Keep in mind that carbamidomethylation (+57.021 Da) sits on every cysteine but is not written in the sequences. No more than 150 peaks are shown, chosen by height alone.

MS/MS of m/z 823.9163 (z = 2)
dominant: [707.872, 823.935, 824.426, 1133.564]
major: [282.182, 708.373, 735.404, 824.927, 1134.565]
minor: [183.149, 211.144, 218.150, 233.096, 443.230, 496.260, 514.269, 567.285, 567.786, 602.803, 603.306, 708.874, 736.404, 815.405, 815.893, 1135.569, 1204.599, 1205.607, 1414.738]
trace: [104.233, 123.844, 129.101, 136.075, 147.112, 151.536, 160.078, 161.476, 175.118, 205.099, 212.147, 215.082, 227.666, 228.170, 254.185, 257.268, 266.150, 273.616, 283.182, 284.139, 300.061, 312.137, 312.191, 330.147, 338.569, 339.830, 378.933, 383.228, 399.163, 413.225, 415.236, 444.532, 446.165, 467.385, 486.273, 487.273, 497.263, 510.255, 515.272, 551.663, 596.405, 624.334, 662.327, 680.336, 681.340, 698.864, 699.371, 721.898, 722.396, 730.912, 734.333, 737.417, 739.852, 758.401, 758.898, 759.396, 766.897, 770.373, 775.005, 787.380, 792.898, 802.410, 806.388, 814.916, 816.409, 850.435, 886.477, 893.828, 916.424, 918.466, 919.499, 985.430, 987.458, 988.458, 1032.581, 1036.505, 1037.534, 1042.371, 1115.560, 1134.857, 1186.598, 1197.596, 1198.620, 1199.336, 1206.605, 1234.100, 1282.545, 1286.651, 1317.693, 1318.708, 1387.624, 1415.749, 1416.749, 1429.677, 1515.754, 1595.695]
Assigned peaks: 129.101 y1-H2O, 136.075 imm. Y, 147.112 y1, 183.149 internal-PL-CO, 205.099 a2, 211.144 internal-PL, 212.147 internal-PL 13C, 215.082 b2-H2O, 218.150 y2, 233.096 b2, 282.182 internal-PLA, 283.182 internal-PLA 13C, 284.139 internal-PW, 312.137 b3-H2O, 312.191 internal-TPL, 330.147 b3, 383.228 internal-TPLA, 399.163 internal-PWD, 415.236 a4, 443.230 b4, 486.273 a5, 487.273 a5 13C, 496.260 b5-H2O, 497.263 b5-H2O 13C, 510.255 y4, 514.269 b5, 515.272 b5 13C, 567.285 y9++, 567.786 y9++ 13C, 602.803 y10++, 603.306 y10++ 13C, 680.336 internal-PLAPWD, 681.340 internal-PLAPWD 13C, 698.864 y12-H2O++, 699.371 y12-H2O++ 13C, 707.872 y12++, 708.373 y12++ 13C, 708.874 y12++ 13C2, 735.404 y6, 736.404 y6 13C, 758.401 y13++, 758.898 y13++ 13C, 759.396 y13++ 13C2, 787.380 internal-PWDPKY, 814.916 precursor-H2O++, 815.405 precursor-NH3++, 850.435 y7, 1036.505 y8, 1115.560 y9-H2O, 1133.564 y9, 1134.565 y9 13C, 1135.569 y9 13C2, 1186.598 y10-H2O, 1204.599 y10, 1205.607 y10 13C, 1206.605 y10 13C2, 1317.693 y11, 1414.738 y12, 1415.749 y12 13C, 1416.749 y12 13C2, 1429.677 b12
Candidate sequences:
1. MTPLAPWDPKYEAK, probability 0.99
Modified residues: none; Formula: C77H115N17O21S; Error: +0.4 ppm; Matched intensity: 63%; Observed mass: 1645.818 Da

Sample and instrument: Sample details: run type: standard. Fragmentation technique: HCD. The sample consists of synthetic peptides.